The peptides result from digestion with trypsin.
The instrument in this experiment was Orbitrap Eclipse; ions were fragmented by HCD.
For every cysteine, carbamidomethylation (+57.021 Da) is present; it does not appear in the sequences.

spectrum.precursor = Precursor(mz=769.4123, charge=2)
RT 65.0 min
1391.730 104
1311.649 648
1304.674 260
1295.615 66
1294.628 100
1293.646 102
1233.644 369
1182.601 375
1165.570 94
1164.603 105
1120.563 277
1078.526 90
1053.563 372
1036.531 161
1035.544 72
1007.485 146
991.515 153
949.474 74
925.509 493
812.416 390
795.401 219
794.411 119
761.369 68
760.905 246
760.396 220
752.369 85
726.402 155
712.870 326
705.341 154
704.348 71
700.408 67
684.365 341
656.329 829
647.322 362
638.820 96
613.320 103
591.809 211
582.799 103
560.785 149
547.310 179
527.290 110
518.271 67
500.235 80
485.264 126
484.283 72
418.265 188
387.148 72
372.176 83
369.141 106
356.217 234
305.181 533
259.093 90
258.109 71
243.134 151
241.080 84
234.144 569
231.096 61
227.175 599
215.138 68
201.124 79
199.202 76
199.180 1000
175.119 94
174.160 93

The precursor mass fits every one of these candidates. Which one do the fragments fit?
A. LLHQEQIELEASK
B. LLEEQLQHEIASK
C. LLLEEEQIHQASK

It's B: LLEEQLQHEIASK.

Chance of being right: 99%
Ions assigned: a2 = 199.180 | y11²⁺ = 656.329 | y11 = 1311.649 | b2 = 227.175 | y2 = 234.144 | y3 = 305.181 | y8 = 925.509 | y7 = 812.416 | y10 = 1182.601 | y9 = 1053.563 | b10 = 1233.644 | y11-H2O²⁺ = 647.322 | y6 = 684.365 | y12²⁺ = 712.870 | b9 = 1120.563 | b11 = 1304.674 | p-NH3²⁺ = 760.905 | b3 = 356.217 | y7-NH3 = 795.401 | y10²⁺ = 591.809 | y4 = 418.265 | y5 = 547.310 | y9-NH3 = 1036.531 | b6 = 726.402 | b8 = 991.515 | internal LE = 243.134 | b9²⁺ = 560.785 | b4 = 485.264 | y7-H2O = 794.411 | y9²⁺ = 527.290 | internal EEQ-H2O = 369.141 | y10-H2O = 1164.603 | b12 = 1391.730 | y10-H2O²⁺ = 582.799 | b5 = 613.320 | y11-H2O = 1293.646 | y11-NH3 = 1294.628 | y10-NH3 = 1165.570 | internal EE = 259.093 | internal EE-H2O = 241.080 | internal LEE = 372.176 | internal LEEQ = 500.235 | internal EEQ = 387.148 | y9-H2O = 1035.544 | internal EQ = 258.109 | internal LE-CO = 215.138 | internal EE-CO = 231.096